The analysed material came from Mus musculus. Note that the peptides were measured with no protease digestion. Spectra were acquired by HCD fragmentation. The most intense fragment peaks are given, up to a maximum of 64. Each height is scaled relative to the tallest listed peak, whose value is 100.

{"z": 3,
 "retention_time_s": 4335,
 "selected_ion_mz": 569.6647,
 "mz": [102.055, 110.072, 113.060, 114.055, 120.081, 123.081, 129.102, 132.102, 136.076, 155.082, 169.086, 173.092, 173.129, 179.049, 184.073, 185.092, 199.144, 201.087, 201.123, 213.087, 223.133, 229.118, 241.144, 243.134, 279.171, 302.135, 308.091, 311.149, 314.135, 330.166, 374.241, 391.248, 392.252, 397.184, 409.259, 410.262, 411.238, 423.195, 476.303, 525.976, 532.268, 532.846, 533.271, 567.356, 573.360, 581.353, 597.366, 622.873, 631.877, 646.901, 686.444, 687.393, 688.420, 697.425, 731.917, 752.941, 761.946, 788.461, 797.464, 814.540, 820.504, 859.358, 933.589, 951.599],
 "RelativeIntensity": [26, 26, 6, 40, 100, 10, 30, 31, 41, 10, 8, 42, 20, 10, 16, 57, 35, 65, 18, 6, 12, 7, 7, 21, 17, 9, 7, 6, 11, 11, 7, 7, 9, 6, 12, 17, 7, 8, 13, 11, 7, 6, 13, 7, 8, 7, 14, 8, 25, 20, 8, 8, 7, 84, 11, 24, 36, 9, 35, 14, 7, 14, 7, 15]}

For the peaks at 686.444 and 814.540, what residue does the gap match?
They sit 128.096 apart, and that matches lysine (K) (residue mass 128.095).

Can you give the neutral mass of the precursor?
1705.972 Da, the result of (m/z minus 1.00728) times 3.

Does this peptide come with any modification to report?
Yes, specifically acetylation on the N-terminus.

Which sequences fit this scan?
[Acetyl]-AAETVELHKLKLAEL
Confidence: 0.99

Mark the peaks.
132.102 -> y1, 573.360 -> y5, 686.444 -> y6, 814.540 -> y7, 951.599 -> y8, 476.303 -> y8^2+, 532.846 -> y9^2+, 597.366 -> y10^2+, 646.901 -> y11^2+, 697.425 -> y12^2+, 761.946 -> y13^2+, 797.464 -> y14^2+, 114.055 -> b1, 185.092 -> b2, 314.135 -> b3, 243.134 -> y2-18, 933.589 -> y8-18, 688.420 -> y12-18^2+, 752.941 -> y13-18^2+, 788.461 -> y14-18^2+, 173.092 -> int. AE-28, 173.129 -> int. TV-28, 201.087 -> int. AE, 201.123 -> int. TV, 229.118 -> int. VE, 302.135 -> int. AET, 330.166 -> int. ETV, 102.055 -> E immonium, 110.072 -> H immonium

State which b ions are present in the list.
b1, b2 and b3.

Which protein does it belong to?
SAP domain-containing ribonucleoprotein (Sarnp, Q9D1J3), residues 2 to 16.